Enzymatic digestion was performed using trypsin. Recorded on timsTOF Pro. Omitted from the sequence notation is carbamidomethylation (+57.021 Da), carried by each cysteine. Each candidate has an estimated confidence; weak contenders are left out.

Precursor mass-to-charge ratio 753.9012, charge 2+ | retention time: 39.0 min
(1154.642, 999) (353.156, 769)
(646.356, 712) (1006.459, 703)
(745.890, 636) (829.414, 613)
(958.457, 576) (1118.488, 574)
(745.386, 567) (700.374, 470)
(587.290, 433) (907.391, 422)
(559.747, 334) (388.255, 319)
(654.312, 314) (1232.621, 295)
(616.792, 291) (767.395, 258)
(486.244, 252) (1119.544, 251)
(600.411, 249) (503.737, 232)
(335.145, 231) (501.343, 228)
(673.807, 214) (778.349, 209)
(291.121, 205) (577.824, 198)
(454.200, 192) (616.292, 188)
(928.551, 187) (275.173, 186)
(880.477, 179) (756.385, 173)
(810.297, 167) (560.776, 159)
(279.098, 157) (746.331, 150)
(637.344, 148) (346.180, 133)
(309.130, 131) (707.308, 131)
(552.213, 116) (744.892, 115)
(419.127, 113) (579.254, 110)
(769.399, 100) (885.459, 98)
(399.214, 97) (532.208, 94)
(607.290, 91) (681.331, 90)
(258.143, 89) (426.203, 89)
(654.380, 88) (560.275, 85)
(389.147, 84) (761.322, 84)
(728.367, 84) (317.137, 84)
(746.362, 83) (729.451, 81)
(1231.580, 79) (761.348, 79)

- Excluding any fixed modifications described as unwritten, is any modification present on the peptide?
  Nope.

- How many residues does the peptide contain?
  Peptide length = 13 residues.

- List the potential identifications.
  NTHPEQAEVIIQK - 99%

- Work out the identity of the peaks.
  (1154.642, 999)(y10) (353.156, 769)(b3)
(646.356, 712)(y11++) (1006.459, 703)(b9)
(745.890, 636)(precursor-NH3++ 13C) (829.414, 613)(unknown)
(958.457, 576)(unknown) (1118.488, 574)(unknown)
(745.386, 567)(precursor-NH3++) (700.374, 470)(unknown)
(587.290, 433)(unknown) (907.391, 422)(b8)
(559.747, 334)(unknown) (388.255, 319)(y3)
(654.312, 314)(internal-PEQAEV) (1232.621, 295)(b11)
(616.792, 291)(unknown) (767.395, 258)(unknown)
(486.244, 252)(unknown) (1119.544, 251)(b10)
(600.411, 249)(y5) (503.737, 232)(b9++)
(335.145, 231)(b3-H2O) (501.343, 228)(y4)
(673.807, 214)(unknown) (778.349, 209)(b7)
(291.121, 205)(unknown) (577.824, 198)(y10++)
(454.200, 192)(b8++) (616.292, 188)(unknown)
(928.551, 187)(y8) (275.173, 186)(y2)
(880.477, 179)(unknown) (756.385, 173)(unknown)
(810.297, 167)(unknown) (560.776, 159)(unknown)
(279.098, 157)(unknown) (746.331, 150)(unknown)
(637.344, 148)(y11-H2O++) (346.180, 133)(unknown)
(309.130, 131)(unknown) (707.308, 131)(b6)
(552.213, 116)(unknown) (744.892, 115)(precursor-H2O++)
(419.127, 113)(unknown) (579.254, 110)(b5)
(769.399, 100)(unknown) (885.459, 98)(unknown)
(399.214, 97)(unknown) (532.208, 94)(unknown)
(607.290, 91)(unknown) (681.331, 90)(unknown)
(258.143, 89)(y2-NH3) (426.203, 89)(unknown)
(654.380, 88)(unknown) (560.275, 85)(b10++)
(389.147, 84)(unknown) (761.322, 84)(b7-NH3)
(728.367, 84)(unknown) (317.137, 84)(unknown)
(746.362, 83)(unknown) (729.451, 81)(y6)
(1231.580, 79)(unknown) (761.348, 79)(unknown)

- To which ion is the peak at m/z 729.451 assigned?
  The peak at m/z 729.451 is assigned to y6, which represents the last 6 residues (EVIIQK), charge 1+.

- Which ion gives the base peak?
  What appears at m/z 1154.642 is y10, namely the last 10 residues (PEQAEVIIQK), charge 1+.